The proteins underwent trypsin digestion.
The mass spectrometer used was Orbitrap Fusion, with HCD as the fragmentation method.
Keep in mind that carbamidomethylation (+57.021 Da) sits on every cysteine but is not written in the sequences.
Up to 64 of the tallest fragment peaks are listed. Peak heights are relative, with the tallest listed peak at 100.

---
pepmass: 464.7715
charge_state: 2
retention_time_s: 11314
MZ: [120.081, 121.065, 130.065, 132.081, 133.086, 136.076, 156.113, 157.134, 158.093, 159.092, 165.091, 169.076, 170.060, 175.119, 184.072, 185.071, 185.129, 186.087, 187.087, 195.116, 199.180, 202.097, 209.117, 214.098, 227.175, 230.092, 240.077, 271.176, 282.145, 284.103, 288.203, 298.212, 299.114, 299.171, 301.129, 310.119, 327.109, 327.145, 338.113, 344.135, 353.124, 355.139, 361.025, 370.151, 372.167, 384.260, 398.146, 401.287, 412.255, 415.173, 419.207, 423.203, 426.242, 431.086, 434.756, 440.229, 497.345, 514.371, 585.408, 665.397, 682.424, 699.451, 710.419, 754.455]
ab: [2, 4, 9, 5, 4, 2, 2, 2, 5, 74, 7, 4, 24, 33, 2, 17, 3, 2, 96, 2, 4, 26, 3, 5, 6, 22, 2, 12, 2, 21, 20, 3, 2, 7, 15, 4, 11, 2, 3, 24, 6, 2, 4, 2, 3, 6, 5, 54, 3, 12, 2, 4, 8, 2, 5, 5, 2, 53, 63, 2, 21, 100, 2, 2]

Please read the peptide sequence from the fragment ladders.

The neutral mass is 927.528 Da for the 2+ precursor at m/z 464.7715.

Here is the y series, read from the C-terminus and starting from water plus a proton (19.018):
y1 175.119: +156.101 = R
y2 288.203: +113.084 = L/I
y3 401.287: +113.084 = L/I
y4 514.371: +113.084 = L/I
y5 585.408: +71.037 = A
y6 699.451: +114.043 = N
Taking the last y ion from MH+ leaves 229.08 = a gap that fits D + N (order open)

b series (read from the N-terminus; start 1.007, a proton):
b(n) 230.092: +229.085 = a gap that fits D + N (order open)
b(n) 344.135: +114.043 = N
b(n) 415.173: +71.038 = A

Sequence with mass gaps: [gap 229.085]NALLLR. Mass does not tell L from I, so L stands for either.

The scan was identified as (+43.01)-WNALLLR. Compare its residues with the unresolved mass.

229.085: (+43.01)-W, 229.085 by calculation
Peptide mass: 927.529 Da (calculated).

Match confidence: fairly high
Assigned peaks:
175.119,y1
288.203,y2
401.287,y3
514.371,y4
585.408,y5
699.451,y6
230.092,b1
344.135,b2
415.173,b3
158.093,y1-NH3
271.176,y2-NH3
384.260,y3-NH3
497.345,y4-NH3
682.424,y6-NH3
327.109,b2-NH3
398.146,b3-NH3
202.097,a1
157.134,internal AL-CO
185.129,internal AL
186.087,internal NA
199.180,internal LL-CO
227.175,internal LL
298.212,internal ALL
299.171,internal NAL
412.255,internal NALL
159.092,immonium W